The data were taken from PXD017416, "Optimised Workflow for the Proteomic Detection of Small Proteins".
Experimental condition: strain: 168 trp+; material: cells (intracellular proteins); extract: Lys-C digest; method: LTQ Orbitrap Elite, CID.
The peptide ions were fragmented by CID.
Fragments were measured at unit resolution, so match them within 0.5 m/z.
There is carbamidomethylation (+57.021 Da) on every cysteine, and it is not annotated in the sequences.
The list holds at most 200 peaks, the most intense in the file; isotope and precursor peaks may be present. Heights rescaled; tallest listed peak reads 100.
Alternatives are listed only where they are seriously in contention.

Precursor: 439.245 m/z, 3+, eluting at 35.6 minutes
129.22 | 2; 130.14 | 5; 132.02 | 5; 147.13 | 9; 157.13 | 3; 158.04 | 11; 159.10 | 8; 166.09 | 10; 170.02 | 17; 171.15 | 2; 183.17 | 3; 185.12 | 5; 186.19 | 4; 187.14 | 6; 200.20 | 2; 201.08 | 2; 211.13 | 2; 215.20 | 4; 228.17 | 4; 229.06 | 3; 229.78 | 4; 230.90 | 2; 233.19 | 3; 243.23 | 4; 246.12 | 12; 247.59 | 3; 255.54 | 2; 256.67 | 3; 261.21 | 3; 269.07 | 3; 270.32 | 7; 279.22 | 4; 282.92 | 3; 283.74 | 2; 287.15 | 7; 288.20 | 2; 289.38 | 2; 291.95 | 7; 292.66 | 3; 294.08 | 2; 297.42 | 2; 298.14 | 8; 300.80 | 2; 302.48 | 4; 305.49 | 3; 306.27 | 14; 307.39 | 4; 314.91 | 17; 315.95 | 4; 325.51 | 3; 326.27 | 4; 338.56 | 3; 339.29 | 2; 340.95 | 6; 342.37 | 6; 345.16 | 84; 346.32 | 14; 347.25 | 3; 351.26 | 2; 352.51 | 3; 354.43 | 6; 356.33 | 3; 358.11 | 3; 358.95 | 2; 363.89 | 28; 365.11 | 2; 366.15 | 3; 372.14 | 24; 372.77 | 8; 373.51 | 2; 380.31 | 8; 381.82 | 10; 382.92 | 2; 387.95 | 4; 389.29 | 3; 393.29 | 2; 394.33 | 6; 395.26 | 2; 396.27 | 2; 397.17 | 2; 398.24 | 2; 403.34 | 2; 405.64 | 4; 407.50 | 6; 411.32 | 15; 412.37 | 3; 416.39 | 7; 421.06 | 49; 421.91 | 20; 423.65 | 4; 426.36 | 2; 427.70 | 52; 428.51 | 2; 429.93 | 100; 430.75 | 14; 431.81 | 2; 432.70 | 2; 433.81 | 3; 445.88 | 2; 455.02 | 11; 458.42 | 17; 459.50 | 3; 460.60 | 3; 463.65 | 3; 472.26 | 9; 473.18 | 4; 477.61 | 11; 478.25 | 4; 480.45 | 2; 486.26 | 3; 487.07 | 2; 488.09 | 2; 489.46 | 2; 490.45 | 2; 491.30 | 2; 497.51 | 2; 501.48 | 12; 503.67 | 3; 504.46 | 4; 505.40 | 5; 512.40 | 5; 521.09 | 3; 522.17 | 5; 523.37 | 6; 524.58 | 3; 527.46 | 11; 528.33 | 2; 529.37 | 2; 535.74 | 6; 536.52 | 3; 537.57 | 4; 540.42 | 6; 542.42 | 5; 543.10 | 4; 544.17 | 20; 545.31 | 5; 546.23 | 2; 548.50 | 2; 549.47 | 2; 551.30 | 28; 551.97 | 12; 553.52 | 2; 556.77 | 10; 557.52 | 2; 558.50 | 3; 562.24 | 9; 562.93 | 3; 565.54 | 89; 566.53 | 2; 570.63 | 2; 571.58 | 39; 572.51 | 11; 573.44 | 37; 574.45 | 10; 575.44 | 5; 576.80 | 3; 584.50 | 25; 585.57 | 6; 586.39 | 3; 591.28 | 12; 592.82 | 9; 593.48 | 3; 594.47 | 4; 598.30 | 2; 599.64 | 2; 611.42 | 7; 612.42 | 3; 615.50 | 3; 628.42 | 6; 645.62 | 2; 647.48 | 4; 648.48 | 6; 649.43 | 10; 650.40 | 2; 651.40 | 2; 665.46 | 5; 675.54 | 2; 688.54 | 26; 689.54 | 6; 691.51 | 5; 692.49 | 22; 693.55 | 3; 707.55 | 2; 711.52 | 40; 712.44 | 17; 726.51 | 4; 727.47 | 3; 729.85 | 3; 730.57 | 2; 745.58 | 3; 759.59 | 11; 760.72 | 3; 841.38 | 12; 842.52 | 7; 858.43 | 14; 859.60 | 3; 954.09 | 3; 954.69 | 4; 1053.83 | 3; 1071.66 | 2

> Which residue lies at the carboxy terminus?
Lysine, K.

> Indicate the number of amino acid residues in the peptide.
Residues: 11.

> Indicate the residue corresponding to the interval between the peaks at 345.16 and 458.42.
With a residue mass of 113.08, leucine or isoleucine (L/I) matches the gap of 113.26.

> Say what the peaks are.
147.13 -> y1 | 246.12 -> y2 | 314.91 -> b5++ | 345.16 -> y3 | 380.31 -> y7++ | 411.32 -> b3-NH3 | 412.37 -> b3-NH3 isotope | 429.93 -> b7++ | 458.42 -> y4 | 459.50 -> y4 isotope | 501.48 -> y9++ | 565.54 -> y10++ | 573.44 -> y5 | 574.45 -> y5 isotope | 628.42 -> b5 | 688.54 -> y6 | 689.54 -> y6 isotope | 759.59 -> y7 | 760.72 -> y7 isotope | 858.43 -> b7 | 859.60 -> b7 isotope

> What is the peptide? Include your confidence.
WKLEADDIVVK
Match probability: 0.99
Not ruled out: none

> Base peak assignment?
You are looking at b7++ at m/z 429.93, which corresponds to the first 7 residues (WKLEADD), charge 2+.